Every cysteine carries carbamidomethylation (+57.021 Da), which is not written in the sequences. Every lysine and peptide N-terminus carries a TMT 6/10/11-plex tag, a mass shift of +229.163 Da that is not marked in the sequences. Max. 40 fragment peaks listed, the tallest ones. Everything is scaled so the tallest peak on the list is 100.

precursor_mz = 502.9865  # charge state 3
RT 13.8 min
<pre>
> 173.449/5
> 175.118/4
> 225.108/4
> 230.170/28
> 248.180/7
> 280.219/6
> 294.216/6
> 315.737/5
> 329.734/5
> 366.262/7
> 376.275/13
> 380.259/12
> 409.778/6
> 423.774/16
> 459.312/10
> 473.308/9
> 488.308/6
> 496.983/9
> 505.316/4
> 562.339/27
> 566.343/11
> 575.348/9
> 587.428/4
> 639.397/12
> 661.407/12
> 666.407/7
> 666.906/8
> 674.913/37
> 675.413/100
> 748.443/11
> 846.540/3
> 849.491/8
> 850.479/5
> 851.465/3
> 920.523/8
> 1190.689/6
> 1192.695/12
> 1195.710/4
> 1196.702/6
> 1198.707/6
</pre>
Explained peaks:
230.170	intact tag
562.339	y3
423.774	b4++
376.275	y1
380.259	b3++
661.407	y4
748.443	y5
566.343	b7++
473.308	b5++
496.983	parent-H2O+++
920.523	y7
849.491	y6
294.216	b1++
329.734	b2++
505.316	y2
587.428	b1
846.540	b4
Interpretation: KATSVGEK (99%)
Formula: C58[13C]12H122N13[15N]3O19
Calculated mass: 1505.9386 Da
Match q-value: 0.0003

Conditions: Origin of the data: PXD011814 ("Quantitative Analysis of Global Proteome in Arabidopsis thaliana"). The origin of the sample is Arabidopsis thaliana. Experimental condition: material: seedling. Proteolysis: trypsin. Instrument: Q Exactive (fragmentation by HCD).